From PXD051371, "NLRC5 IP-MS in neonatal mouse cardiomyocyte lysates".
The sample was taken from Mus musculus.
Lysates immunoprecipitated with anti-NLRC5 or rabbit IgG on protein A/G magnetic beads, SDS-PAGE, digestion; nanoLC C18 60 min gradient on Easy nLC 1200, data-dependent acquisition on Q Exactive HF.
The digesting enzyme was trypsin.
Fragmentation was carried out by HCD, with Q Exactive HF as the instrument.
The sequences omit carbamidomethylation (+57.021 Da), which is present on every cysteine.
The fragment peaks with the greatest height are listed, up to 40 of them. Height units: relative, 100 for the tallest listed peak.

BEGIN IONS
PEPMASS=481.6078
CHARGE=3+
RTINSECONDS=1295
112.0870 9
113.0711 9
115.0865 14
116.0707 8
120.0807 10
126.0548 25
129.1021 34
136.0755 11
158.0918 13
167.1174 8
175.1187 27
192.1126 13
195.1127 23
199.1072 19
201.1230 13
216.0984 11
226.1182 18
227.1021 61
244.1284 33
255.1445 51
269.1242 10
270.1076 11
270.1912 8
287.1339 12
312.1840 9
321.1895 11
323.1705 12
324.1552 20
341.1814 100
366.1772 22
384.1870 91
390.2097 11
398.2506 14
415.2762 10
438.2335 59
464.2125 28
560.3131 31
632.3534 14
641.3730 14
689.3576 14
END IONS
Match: RLQKDLEGLSQR
Assignment confidence: secure
Other possibilities: n/a
Chemical formula: C60H107N21O20
Calculated mass: 1441.8001 Da
Explained intensity: 18%
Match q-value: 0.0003
Organism: Mus musculus
Neutral mass: 1441.802 Da
Stretches of unproven order: R1-L2, K4-D5, G8-L9, S10-Q11
Fragment matches: R-NH3 immonium at 112.0870, y1-NH3 at 158.0918, y1 at 175.1187, b2 at 270.1912, b5-H2O++ at 312.1840, b5++ at 321.1895, y3 at 390.2097, b3 at 398.2506, y5 at 560.3131, b5 at 641.3730, y6 at 689.3576